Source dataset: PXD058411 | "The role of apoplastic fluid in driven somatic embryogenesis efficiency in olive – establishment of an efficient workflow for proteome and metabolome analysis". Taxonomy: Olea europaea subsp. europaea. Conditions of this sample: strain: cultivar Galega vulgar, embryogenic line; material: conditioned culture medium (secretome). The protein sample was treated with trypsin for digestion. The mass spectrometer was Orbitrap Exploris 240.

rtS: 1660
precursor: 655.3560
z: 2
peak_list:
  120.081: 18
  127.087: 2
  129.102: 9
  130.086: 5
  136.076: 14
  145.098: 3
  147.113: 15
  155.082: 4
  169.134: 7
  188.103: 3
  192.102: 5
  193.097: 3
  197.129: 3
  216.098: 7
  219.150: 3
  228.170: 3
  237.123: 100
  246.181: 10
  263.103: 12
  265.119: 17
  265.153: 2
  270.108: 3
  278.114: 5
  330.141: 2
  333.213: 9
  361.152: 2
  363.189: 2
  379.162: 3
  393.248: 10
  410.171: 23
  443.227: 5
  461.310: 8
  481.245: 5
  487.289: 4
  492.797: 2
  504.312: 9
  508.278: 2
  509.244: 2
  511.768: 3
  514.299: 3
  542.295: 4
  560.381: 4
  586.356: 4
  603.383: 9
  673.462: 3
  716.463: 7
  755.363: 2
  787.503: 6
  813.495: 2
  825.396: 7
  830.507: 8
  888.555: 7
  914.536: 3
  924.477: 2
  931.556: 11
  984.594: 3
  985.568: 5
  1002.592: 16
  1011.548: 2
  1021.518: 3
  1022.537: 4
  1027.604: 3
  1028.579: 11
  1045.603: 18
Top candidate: TYNTNLVK(+43.01)SVK 90%
PTMs: carbamylation on K8
Formula: C57H96N16O19
Precursor mass error: -4.8 ppm
Bond coverage: 9 of 10
Peak assignments:
237.123,a2
1045.603,y9
265.119,b2
147.113,y1
136.076,Imm-Y
931.556,y8
1028.579,y9-NH3
246.181,y2
603.383,y5
333.213,y3
504.312,y4
129.102,y1-H2O
830.507,y7
716.463,y6
216.098,internal NT
130.086,y1-NH3
443.227,internal NTNL
278.114,internal YN
487.289,y4-NH3
586.356,y5-NH3
379.162,b3
188.103,internal NT-CO
514.299,y9-H2O^2
914.536,y8-NH3
228.170,y2-H2O
361.152,b3-H2O
330.141,internal NTN